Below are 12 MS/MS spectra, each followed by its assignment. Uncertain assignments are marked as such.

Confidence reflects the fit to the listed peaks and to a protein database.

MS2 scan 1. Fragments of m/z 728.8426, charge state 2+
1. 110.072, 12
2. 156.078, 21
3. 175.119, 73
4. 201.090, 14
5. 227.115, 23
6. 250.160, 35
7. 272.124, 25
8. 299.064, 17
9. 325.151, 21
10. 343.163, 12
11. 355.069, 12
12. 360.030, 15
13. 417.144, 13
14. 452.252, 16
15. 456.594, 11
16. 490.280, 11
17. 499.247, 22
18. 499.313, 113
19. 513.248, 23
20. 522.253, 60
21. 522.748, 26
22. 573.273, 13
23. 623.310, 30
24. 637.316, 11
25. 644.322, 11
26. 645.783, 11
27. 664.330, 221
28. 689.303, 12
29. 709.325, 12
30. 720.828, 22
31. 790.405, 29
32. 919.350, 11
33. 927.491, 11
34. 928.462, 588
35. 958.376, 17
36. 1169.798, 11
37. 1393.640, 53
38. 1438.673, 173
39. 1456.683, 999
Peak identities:
175.119  y1 +R
499.313  y4 +APR
928.462  y8
522.253  y9 2+ +N(deam)
664.330  y13 2+
201.090  b2 +EA
272.124  b3 +A
343.163  b4 +A
958.376  b10
513.248  y9-H2O 2+
325.151  b4-H2O
1456.683  prec
Top candidate: EAAAAN(deam)GQEDAPRR
Reliability: 99%
Calculated monoisotopic mass: 1455.6702 Da
Precursor error: +0.3 ppm
Species: Enterobacter cloacae
Residues the ladder does not order: G7-D10, A11-R13

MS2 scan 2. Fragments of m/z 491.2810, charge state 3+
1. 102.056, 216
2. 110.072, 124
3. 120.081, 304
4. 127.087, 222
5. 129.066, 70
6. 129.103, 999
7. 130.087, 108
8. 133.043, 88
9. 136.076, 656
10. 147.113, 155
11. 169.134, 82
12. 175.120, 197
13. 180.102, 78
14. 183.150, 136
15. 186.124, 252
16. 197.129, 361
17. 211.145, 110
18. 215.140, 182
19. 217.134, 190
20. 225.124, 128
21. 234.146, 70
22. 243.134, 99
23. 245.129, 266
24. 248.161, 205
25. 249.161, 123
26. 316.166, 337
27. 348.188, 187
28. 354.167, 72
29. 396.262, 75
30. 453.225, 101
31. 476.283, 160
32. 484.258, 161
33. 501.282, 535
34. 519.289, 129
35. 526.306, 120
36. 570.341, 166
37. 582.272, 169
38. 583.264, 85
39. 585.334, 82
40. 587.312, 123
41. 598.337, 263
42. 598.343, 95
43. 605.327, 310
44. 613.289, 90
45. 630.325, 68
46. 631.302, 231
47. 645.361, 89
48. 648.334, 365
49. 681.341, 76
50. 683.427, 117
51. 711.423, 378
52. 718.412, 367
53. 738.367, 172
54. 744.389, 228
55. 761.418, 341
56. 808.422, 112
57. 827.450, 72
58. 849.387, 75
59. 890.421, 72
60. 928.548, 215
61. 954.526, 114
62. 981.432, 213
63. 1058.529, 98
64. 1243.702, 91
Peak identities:
147.113  y1 +K
234.146  y2 +S
348.188  y3 +N
519.289  y4 +K(carb)
648.334  y5 +E
761.418  y6 +L
186.124  b2 +GK
501.282  b5 +PFA
598.337  b6 +P
711.423  b7 +L
129.103  y1-H2O
130.087  y1-NH3
630.325  y5-H2O
631.302  y5-NH3
744.389  y6-NH3
954.526  y8-NH3
484.258  b5-NH3
570.341  a6
683.427  a7
316.166  int PFA
526.306  int PFAPL
102.056  immonium E
120.081  immonium F
Top candidate: GKPFAPLLEK(carb)NSK
Reliability: 90%
Calculated monoisotopic mass: 1470.8195 Da
Precursor error: +1.2 ppm
Species: Enterobacter cloacae
Residues the ladder does not order: G1-K2, P3-A5

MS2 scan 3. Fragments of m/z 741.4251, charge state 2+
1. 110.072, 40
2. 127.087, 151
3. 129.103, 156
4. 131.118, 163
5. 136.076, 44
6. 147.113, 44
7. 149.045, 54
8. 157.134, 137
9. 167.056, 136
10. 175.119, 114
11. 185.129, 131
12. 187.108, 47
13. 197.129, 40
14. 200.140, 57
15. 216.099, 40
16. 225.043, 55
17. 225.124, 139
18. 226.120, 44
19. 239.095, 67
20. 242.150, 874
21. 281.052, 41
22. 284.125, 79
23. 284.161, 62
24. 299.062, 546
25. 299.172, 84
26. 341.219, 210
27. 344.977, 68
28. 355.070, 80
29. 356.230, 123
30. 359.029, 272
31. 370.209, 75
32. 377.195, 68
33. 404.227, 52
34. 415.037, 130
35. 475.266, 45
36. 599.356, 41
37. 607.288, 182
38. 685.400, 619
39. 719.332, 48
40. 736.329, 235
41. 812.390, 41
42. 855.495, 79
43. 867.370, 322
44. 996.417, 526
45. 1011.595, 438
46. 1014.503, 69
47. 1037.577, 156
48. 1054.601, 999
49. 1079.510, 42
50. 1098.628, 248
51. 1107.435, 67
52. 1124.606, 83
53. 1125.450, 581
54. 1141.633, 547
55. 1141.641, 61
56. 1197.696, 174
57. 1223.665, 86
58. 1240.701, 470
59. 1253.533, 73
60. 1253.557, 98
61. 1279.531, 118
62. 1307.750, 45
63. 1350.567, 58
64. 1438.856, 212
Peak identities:
175.119  y1 +R
404.227  y3 +TQ
475.266  y4 +A
685.400  y6 +PL
1054.601  y9 +PTK(carb)
1141.633  y10 +S
1240.701  y11 +V
242.150  b2 +IQ
341.219  b3 +V
1037.577  y9-NH3
1124.606  y10-NH3
1223.665  y11-NH3
225.124  b2-NH3
284.161  int VSP
370.209  int PTK(carb)
Top candidate: IQVSPTK(carb)PLATQR
Reliability: 90%
Calculated monoisotopic mass: 1480.8362 Da
Precursor error: -0.4 ppm
Residues the ladder does not order: I1-Q2, P5-K7, P8-L9, T11-Q12

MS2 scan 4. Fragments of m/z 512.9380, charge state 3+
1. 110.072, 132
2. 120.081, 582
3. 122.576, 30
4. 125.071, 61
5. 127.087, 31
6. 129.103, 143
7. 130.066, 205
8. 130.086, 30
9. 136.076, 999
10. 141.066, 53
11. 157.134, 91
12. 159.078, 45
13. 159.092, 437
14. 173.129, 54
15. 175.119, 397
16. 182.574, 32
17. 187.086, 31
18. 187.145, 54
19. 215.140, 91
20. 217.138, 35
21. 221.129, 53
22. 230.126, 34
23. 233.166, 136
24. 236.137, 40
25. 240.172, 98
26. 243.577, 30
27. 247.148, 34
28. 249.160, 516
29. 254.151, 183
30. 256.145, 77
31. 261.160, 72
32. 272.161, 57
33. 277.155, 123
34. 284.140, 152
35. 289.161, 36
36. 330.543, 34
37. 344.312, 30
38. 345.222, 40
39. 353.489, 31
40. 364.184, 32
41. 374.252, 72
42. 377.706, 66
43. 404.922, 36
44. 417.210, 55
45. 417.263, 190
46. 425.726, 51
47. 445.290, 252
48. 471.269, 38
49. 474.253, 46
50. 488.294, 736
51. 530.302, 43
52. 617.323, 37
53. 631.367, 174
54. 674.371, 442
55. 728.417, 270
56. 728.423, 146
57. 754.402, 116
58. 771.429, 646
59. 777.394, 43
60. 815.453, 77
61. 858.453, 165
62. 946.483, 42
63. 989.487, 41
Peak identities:
175.119  y1 +R
417.263  y3 +AK(carb)
488.294  y4 +A
674.371  y5 +W
771.429  y6 +P
858.453  y7 +S
989.487  y8 +M
277.155  b2 +YL
471.269  y4-NH3
236.137  y4-NH3 2+
754.402  y6-NH3
377.706  y6-NH3 2+
417.210  b4-H2O
530.302  b5-H2O
249.160  a2
141.066  int GT-H2O
159.078  int GT
187.145  int TI-CO
215.140  int TI
254.151  int LGT-H2O
256.145  int PW-CO
272.161  int LGT
284.140  int PW
136.076  immonium Y
159.092  immonium W
Top candidate: YLGTIMSPWAAK(carb)R
Reliability: 90%
Calculated monoisotopic mass: 1535.7919 Da
Precursor error: +0.2 ppm
Residues the ladder does not order: Y1-L2, G3-I5, A11-K12

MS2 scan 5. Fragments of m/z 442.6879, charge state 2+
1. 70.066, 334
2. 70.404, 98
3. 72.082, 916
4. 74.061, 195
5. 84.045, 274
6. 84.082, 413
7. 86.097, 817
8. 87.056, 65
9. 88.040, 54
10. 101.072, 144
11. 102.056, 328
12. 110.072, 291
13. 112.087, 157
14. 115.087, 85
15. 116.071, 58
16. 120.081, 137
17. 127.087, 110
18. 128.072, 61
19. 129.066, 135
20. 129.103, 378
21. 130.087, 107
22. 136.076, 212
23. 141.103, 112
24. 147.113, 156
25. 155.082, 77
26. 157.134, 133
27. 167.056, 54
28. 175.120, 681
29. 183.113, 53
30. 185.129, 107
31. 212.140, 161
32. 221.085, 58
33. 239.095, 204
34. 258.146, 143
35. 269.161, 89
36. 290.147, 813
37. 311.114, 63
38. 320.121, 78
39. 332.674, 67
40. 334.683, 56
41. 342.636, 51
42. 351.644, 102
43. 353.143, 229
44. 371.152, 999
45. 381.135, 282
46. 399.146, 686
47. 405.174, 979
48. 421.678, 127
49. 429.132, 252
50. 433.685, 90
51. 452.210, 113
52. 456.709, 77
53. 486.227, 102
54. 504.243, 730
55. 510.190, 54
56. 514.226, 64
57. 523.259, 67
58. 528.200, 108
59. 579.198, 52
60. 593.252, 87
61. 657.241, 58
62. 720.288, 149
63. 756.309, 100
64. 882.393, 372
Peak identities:
175.120  y1 +R
290.147  y2 +D
405.174  y3 +D
504.243  y4 +V
657.241  y5 +E(al)
756.309  y6 +V
129.066  b2 +AG
381.135  b4 +VE(al)
486.227  y4-H2O
320.121  y5-H2O 2+
101.072  a2
353.143  a4
433.685  prec-H2O 2+
72.082  immonium V
88.040  immonium D
112.087  immonium R-NH3
Top candidate: AGVEVDDR, carrying an aluminium ion in place of three protons (+23.958 Da) at an undetermined site
Reliability: 90%

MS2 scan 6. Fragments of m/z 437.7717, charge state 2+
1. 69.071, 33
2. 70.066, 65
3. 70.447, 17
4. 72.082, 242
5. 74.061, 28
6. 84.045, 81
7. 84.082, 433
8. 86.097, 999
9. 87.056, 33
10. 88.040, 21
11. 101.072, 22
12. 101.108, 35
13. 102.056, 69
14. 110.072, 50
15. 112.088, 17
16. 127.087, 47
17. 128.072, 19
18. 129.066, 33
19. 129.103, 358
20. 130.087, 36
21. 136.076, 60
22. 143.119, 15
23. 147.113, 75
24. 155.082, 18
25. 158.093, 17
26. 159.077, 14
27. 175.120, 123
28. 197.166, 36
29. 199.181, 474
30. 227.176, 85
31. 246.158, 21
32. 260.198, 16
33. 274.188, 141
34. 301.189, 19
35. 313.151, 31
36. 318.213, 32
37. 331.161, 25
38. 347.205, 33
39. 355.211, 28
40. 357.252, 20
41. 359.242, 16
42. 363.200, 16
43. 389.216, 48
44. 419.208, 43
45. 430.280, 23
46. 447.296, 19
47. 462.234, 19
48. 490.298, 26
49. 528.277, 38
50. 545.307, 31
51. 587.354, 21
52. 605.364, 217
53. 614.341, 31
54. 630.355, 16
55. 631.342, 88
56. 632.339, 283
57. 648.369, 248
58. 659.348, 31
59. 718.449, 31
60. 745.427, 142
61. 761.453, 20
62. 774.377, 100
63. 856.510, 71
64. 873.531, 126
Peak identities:
147.113  y1 +K
318.213  y2 +K(carb)
490.298  y4 +TA
648.369  y6 +SA
761.453  y7 +I
227.176  b2 +II
129.103  y1-H2O
130.087  y1-NH3
301.189  y2-NH3
630.355  y6-H2O
631.342  y6-NH3
199.181  a2
331.161  int SATA
74.061  immonium T
84.082  immonium K-NH3
86.097  immonium L/I
101.108  immonium K
Top candidate: IISATAK(carb)K
Reliability: 75%

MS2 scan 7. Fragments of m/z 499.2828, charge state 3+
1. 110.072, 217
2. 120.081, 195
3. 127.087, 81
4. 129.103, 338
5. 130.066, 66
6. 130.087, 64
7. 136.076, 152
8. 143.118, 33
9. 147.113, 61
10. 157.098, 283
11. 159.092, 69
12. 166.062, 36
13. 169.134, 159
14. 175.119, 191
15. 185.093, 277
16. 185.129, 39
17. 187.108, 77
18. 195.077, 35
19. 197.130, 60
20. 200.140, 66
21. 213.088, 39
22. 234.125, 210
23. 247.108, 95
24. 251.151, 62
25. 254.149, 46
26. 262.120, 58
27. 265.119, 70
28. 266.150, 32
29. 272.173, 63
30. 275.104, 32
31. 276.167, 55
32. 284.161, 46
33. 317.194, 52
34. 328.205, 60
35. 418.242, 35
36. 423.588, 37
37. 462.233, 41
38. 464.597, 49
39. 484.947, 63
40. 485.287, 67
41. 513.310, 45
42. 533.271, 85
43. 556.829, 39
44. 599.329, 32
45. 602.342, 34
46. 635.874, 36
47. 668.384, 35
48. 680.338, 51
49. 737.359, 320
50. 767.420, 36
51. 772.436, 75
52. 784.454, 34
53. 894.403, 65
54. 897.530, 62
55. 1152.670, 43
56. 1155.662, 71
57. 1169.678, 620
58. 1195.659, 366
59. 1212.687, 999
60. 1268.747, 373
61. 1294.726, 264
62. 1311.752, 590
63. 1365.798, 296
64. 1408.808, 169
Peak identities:
175.119  y1 +R
272.173  y2 +P
328.205  y6 2+
897.530  y8 +IE
1155.662  y10 +SK(carb)
1212.687  y11 +G
1311.752  y12 +V
1408.808  y13 +P
185.093  b2 +SP
284.161  b3 +V
767.420  y7-NH3
1195.659  y11-NH3
1294.726  y12-NH3
266.150  b3-H2O
157.098  a2
169.134  int PV-CO
197.130  int PV
254.149  int PVG
Top candidate: SPVGSK(carb)IEGIGRPR
Reliability: 25%

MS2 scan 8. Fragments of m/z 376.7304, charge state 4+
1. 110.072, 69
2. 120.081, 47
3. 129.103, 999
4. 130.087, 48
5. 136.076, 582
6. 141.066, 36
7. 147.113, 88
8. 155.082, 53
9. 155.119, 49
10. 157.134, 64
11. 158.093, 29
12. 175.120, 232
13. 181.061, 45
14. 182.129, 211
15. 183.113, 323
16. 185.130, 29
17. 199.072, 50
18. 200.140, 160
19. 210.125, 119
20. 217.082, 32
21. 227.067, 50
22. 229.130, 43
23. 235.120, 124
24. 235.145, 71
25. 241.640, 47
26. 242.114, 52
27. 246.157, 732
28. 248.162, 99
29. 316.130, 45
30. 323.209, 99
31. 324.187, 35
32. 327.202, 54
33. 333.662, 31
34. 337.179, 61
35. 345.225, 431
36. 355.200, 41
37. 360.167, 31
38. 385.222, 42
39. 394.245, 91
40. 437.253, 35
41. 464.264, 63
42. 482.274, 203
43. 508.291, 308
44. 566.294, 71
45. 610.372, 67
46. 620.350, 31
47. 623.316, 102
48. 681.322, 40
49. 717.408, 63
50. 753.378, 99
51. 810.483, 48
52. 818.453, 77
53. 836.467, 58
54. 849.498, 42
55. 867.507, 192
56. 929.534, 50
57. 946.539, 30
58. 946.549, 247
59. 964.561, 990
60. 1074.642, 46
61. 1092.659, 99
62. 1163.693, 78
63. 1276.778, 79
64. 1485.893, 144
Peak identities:
147.113  y1 +K
248.162  y2 +T
385.222  y3 +H
482.274  y4 +P
241.640  y4 2+
610.372  y5 +K
810.483  y7 +SI
867.507  y8 +G
964.561  y9 +P
1092.659  y10 +K
1163.693  y11 +A
1276.778  y12 +L
129.103  y1-H2O
130.087  y1-NH3
464.264  y4-H2O
849.498  y8-H2O
946.549  y9-H2O
1074.642  y10-H2O
210.125  b2-H2O
323.209  b3-H2O
394.245  b4-H2O
200.140  a2
242.114  int PGS
355.200  int PGSI
110.072  immonium H
Top candidate: QVLAKPGSIKPHTK
Reliability: 99%
Calculated monoisotopic mass: 1502.8933 Da
Precursor error: -0.5 ppm
Residues the ladder does not order: Q1-V2, S8-I9

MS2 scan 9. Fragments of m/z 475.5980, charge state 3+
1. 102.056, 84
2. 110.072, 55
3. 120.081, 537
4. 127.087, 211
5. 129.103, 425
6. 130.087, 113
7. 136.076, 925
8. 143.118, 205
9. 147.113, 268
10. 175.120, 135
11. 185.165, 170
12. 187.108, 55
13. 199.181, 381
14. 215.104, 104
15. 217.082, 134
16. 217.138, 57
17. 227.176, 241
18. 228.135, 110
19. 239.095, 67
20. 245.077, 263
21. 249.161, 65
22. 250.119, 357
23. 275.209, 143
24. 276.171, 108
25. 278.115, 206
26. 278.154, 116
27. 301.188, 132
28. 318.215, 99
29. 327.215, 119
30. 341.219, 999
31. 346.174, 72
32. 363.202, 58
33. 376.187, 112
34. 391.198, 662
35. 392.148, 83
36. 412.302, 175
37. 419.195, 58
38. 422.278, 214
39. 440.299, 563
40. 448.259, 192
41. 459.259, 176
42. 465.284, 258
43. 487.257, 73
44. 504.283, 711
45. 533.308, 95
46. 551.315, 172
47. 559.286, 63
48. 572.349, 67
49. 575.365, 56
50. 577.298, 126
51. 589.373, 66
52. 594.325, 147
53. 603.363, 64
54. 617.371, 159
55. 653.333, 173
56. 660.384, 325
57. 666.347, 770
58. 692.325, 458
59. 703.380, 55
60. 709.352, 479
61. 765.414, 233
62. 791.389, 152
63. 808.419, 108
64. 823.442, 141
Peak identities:
147.113  y1 +K
318.215  y2 +K(carb)
465.284  y3 +F
594.325  y4 +E
709.352  y5 +D
808.419  y6 +V
227.176  b2 +LI
341.219  b3 +N
504.283  b4 +Y
617.371  b5 +L
129.103  y1-H2O
130.087  y1-NH3
301.188  y2-NH3
448.259  y3-NH3
577.298  y4-NH3
692.325  y5-NH3
346.174  y5-H2O 2+
791.389  y6-NH3
487.257  b4-NH3
199.181  a2
589.373  a5
187.108  int VD-CO
215.104  int VD
217.082  int DE-CO
228.135  int IN
245.077  int DE
250.119  int NY-CO
278.115  int NY
391.198  int INY
392.148  int DEF
102.056  immonium E
120.081  immonium F
136.076  immonium Y
Top candidate: LINYLVDEFK(carb)K
Reliability: 90%
Calculated monoisotopic mass: 1423.7711 Da
Precursor error: +0.7 ppm
Residues the ladder does not order: none

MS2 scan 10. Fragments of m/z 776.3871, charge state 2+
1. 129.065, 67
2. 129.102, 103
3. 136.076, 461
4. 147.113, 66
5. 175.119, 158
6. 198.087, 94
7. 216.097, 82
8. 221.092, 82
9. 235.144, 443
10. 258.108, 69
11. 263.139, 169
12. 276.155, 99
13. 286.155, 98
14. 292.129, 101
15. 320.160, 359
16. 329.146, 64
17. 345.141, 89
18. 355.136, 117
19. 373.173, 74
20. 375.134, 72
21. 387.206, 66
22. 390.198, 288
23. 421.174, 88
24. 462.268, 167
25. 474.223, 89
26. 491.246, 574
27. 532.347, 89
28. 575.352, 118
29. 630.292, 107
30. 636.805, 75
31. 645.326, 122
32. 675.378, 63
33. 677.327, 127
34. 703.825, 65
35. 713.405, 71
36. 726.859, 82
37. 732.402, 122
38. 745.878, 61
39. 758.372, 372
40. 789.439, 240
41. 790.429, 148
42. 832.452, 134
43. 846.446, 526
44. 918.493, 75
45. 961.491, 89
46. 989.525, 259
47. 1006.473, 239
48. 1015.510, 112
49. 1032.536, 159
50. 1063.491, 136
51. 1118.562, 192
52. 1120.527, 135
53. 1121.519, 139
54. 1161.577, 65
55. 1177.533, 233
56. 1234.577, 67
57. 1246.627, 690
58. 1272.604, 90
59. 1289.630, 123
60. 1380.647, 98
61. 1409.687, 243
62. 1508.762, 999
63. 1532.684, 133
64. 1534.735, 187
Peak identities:
147.113  y1 +K
276.155  y2 +E
575.352  y4 +K(carb)K
832.452  y7 +AAD
961.491  y8 +E
1032.536  y9 +A
1161.577  y10 +E
1289.630  y12 +GA
645.326  y12 2+
726.859  y13 2+ +Y
263.139  b2 +VY
320.160  b3 +G
129.102  y1-H2O
1015.510  y9-NH3
1272.604  y12-NH3
636.805  y12-NH3 2+
630.292  b12-NH3 2+
235.144  a2
258.108  int GAE
292.129  int YGA
329.146  int GAEA
421.174  int YGAE
136.076  immonium Y
Top candidate: VYGAEAEAADK(carb)KEK
Reliability: 50%
Could also be: VYGAEAEAADKK(carb)EK - 35%
Positional isomers that this scan does not fully resolve.

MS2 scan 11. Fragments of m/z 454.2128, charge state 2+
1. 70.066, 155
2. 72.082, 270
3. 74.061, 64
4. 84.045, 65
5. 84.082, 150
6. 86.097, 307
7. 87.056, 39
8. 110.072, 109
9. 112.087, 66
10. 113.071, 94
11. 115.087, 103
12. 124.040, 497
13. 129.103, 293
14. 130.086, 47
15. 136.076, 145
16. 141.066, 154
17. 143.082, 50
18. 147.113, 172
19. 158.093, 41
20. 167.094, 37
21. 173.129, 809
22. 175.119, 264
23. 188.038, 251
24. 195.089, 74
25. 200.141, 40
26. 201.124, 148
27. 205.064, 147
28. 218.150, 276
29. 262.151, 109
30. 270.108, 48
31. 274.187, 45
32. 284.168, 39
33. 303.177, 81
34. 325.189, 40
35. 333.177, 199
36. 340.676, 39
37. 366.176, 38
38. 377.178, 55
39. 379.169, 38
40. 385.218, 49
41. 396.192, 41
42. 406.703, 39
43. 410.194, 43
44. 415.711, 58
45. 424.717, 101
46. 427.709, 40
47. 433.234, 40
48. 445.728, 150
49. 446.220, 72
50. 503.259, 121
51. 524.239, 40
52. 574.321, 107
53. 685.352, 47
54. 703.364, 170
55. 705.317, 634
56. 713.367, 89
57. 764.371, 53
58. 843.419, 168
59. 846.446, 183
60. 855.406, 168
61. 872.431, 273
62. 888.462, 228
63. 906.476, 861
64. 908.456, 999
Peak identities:
147.113  y1 +K
218.150  y2 +A
333.177  y3 +N(deam)
574.321  y6 +GAI
703.364  y7 +E
205.064  b2 +GM(ox)
129.103  y1-H2O
130.086  y1-NH3
200.141  y2-H2O
201.124  y2-NH3
685.352  y7-H2O
141.066  b2-CH4SO
270.108  b3-CH4SO
84.045  immonium E-H2O
84.082  immonium K-NH3
86.097  immonium L/I
Top candidate: GM(ox)EGAIN(deam)AK
Reliability: 99%
Calculated monoisotopic mass: 906.4117 Da
Precursor error: -0.7 ppm
Residues the ladder does not order: G1-M2, G4-I6

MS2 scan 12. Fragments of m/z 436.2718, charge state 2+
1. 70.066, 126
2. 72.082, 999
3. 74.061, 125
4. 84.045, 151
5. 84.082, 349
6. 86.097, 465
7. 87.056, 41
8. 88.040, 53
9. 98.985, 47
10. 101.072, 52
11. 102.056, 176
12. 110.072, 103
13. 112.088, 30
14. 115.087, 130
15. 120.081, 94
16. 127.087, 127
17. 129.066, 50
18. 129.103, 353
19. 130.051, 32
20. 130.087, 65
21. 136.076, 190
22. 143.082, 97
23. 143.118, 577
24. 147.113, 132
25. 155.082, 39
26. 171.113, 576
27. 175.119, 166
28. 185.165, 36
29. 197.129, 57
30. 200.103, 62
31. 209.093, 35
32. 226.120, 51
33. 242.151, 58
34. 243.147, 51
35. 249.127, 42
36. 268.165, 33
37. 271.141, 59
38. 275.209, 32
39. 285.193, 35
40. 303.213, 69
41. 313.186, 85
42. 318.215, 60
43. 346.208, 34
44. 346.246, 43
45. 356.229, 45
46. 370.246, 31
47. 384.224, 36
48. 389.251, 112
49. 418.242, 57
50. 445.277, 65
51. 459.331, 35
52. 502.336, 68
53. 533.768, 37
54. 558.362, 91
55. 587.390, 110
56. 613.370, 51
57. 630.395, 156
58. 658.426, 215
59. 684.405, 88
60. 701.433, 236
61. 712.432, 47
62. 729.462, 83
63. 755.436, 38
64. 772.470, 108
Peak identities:
147.113  y1 +K
318.215  y2 +K(carb)
389.251  y3 +A
502.336  y4 +I
630.395  y6 +GA
701.433  y7 +A
772.470  y8 +A
171.113  b2 +VA
242.151  b3 +A
129.103  y1-H2O
130.087  y1-NH3
613.370  y6-NH3
684.405  y7-NH3
755.436  y8-NH3
143.118  a2
101.072  int AG-CO
115.087  int AA-CO
129.066  int AG
143.082  int AA
200.103  int AAG
243.147  int AK(carb)
271.141  int AAGA
313.186  int AGAI
356.229  int IAK(carb)
72.082  immonium V
84.082  immonium K-NH3
86.097  immonium L/I
Top candidate: VAAGAIAK(carb)K
Reliability: 90%
Calculated monoisotopic mass: 870.5287 Da
Precursor error: +0.4 ppm
Species: Enterobacter cloacae
Residues the ladder does not order: G4-A5

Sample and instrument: Origin (species): Enterobacter cloacae. Peptides were produced with trypsin as the protease. Acquired on Q Exactive Plus. The software merged each recognised isotope cluster into one peak at charge 1.